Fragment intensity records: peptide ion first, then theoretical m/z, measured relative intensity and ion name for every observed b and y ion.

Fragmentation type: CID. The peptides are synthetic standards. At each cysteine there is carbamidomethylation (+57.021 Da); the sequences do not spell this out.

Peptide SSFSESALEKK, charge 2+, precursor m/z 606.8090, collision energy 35
(175.071, 11) b2
(275.208, 215) y2
(322.140, 29) b3
(338.205, 13) y6++
(404.250, 79) y3
(409.172, 37) b4
(446.243, 83) y8++
(517.334, 100) y4
(519.777, 1000) y9++
(533.756, 1) b10++
(538.214, 26) b5
(563.293, 244) y10++
(588.372, 176) y5
(625.246, 15) b6
(675.404, 489) y6
(696.284, 31) b7
(804.446, 290) y7
(809.368, 39) b8
(891.478, 657) y8
(938.410, 105) b9
(1038.547, 193) y9
(1066.505, 21) b10
(1125.579, 5) y10

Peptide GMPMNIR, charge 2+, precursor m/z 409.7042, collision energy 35
(175.119, 5) y1
(189.069, 51) b2
(267.147, 1) y4++
(286.122, 2) b3
(288.203, 2) y2
(315.673, 1000) y5++
(381.193, 7) y6++
(417.162, 1) b4
(531.205, 1) b5
(533.286, 6) y4
(630.339, 198) y5
(644.289, 2) b6

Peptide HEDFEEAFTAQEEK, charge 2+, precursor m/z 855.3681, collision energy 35
(267.109, 132) b2
(276.155, 41) y2
(382.136, 141) b3
(405.198, 56) y3
(426.709, 1) y7++
(462.227, 1) y8++
(503.201, 10) b8++
(529.204, 125) b4
(533.257, 109) y4
(553.725, 13) b9++
(589.243, 3) b10++
(591.270, 3) y10++
(604.294, 243) y5
(653.273, 6) b11++
(658.247, 282) b5
(664.804, 8) y11++
(705.341, 439) y6
(717.794, 27) b12++
(722.317, 12) y12++
(787.289, 382) b6
(858.326, 47) b7
(923.447, 507) y8
(1005.395, 437) b8
(1052.490, 463) y9
(1106.443, 194) b9
(1177.480, 225) b10
(1181.532, 378) y10
(1305.538, 198) b11
(1328.600, 457) y11
(1434.581, 250) b12
(1443.627, 1000) y12
(1563.623, 165) b13
(1572.670, 332) y13

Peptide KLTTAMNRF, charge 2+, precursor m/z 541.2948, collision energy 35
(166.086, 421) y1
(242.186, 278) b2
(258.163, 43) b5++
(284.139, 34) y4++
(319.658, 4) y5++
(322.187, 256) y2
(323.683, 61) b6++
(343.234, 69) b3
(370.181, 492) y6++
(420.705, 512) y7++
(436.230, 227) y3
(444.282, 284) b4
(458.755, 935) b8++
(477.247, 203) y8++
(515.319, 238) b5
(567.271, 291) y4
(638.308, 388) y5
(646.359, 172) b6
(739.356, 537) y6
(760.402, 162) b7
(840.403, 1000) y7
(916.503, 257) b8
(953.487, 599) y8

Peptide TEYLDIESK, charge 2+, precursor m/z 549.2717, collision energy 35
(231.098, 272) b2
(234.145, 26) y2
(296.153, 1) y5++
(363.187, 29) y3
(394.161, 97) b3
(434.227, 35) y7++
(476.271, 44) y4
(498.748, 5) y8++
(507.245, 46) b4
(591.298, 139) y5
(622.272, 26) b5
(704.383, 187) y6
(735.356, 18) b6
(864.399, 26) b7
(867.446, 1000) y7
(951.431, 7) b8
(996.488, 9) y8

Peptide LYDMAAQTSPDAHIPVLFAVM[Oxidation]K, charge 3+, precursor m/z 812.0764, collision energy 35
(277.155, 34) b2
(294.148, 14) y2
(392.182, 151) b3
(393.217, 47) y3
(412.241, 3) y7++
(460.767, 59) y8++
(464.254, 24) y4
(517.309, 18) y9++
(523.222, 29) b4
(594.259, 130) b5
(611.322, 33) y5
(621.357, 160) y11++
(665.296, 133) b6
(678.871, 92) y12++
(701.309, 91) b13++
(724.406, 32) y6
(727.397, 497) y13++
(757.851, 122) b14++
(770.913, 506) y14++
(793.355, 143) b7
(821.437, 200) y15++
(823.475, 5) y7
(855.911, 19) b16++
(885.466, 392) y16++
(894.403, 103) b8
(912.453, 115) b17++
(920.527, 886) y8
(920.985, 886) y17++
(956.503, 544) y18++
(981.435, 86) b9
(985.988, 21) b18++
(1022.024, 283) y19++
(1033.611, 40) y9
(1071.040, 84) b20++
(1078.487, 33) b10
(1079.537, 1000) y20++
(1144.558, 8) b21++
(1161.069, 67) y21++
(1170.670, 7) y10
(1193.514, 30) b11
(1241.708, 5) y11
(1264.551, 6) b12
(1356.734, 3) y12
(1401.610, 2) b13
(1453.787, 6) y13
(1514.694, 7) b14
(1540.819, 2) y14
(1823.900, 1) b17

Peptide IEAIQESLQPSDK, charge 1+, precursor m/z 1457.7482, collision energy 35
(427.255, 27) b4
(446.225, 278) y4
(555.314, 95) b5
(574.283, 111) y5
(684.356, 163) b6
(687.367, 226) y6
(771.388, 385) b7
(774.399, 792) y7
(884.472, 575) b8
(903.442, 379) y8
(1012.531, 1000) b9
(1031.500, 249) y9
(1109.584, 45) b10
(1144.584, 218) y10
(1196.616, 32) b11
(1215.622, 987) y11
(1311.643, 133) b12
(1344.664, 66) y12